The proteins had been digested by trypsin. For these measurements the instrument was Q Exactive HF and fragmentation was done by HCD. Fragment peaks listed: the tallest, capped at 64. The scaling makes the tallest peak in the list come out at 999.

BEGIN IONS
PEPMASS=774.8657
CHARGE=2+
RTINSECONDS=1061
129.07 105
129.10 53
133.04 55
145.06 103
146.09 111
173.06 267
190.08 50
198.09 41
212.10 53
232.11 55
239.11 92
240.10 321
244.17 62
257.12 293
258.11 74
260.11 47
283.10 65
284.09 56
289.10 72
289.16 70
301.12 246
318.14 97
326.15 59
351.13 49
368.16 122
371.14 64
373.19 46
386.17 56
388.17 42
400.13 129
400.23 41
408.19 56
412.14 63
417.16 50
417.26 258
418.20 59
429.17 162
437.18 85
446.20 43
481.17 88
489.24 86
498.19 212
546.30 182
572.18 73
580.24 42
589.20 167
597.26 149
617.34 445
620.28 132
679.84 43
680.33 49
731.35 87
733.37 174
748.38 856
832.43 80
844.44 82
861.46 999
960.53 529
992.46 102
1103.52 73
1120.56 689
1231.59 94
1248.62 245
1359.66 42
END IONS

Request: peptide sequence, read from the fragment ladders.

Since the precursor at m/z 774.8657 has charge 2+, its neutral mass is 1547.717 Da.

y ions in order from the C-terminus, measured from water plus a proton (19.018):
y 417.26: +398.24 = a gap of unknown composition
y 546.30: +129.04 = E
y 617.34: +71.04 = A
y 748.38: +131.04 = M
y 861.46: +113.08 = L/I
y 960.53: +99.07 = V
y 1120.56: +160.03 = C(+57.02)
y 1248.62: +128.06 = Q
From the last y ion to the intact peptide (MH+): 300.10 = possibly H + Y, or N + W (order not shown)

b ions: N-terminus first, starting mass one proton (1.007):
b 173.06: +172.05 = possibly D + G (order not shown)
b 301.12: +128.06 = Q
b 429.17: +128.05 = Q
b 589.20: +160.03 = C(+57.02)

That gives [172.05 Da]QQC(+57.02)VLMAE[398.24 Da]; these steps do not settle the rest. I and L are not distinguished.

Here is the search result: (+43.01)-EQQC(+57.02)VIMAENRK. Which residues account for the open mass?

The gap of 172.05 is (+43.01)-E, calculated 172.048.
The gap of 398.24 is NRK, calculated 398.239.
Its calculated mass is 1547.718 Da, and the precursor gives 1547.717.

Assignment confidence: highly likely
Ion assignments: y1-H2O at 129.10; imm(C(cam)) at 133.04; a1 at 145.06; b1 at 173.06; internal-C(+57.02)V-CO at 232.11; internal-QQ at 257.12; internal-C(+57.02)V at 260.11; b2-H2O at 283.10; b2-NH3 at 284.09; internal-QC(+57.02) at 289.10; b2 at 301.12; internal-C(+57.02)VI at 373.19; internal-QC(+57.02)V at 388.17; y3-NH3 at 400.23; b3-NH3 at 412.14; internal-QQC(+57.02) at 417.16; y3 at 417.26; b3 at 429.17; y4 at 546.30; b4-NH3 at 572.18; b4 at 589.20; y5 at 617.34; y11-H2O^2+ at 679.84; y11-NH3^2+ at 680.33; y6-NH3 at 731.35; y6 at 748.38; y7-NH3 at 844.44; y7 at 861.46; y8 at 960.53; y9 at 1120.56; y10-NH3 at 1231.59; y10 at 1248.62; y11-NH3 at 1359.66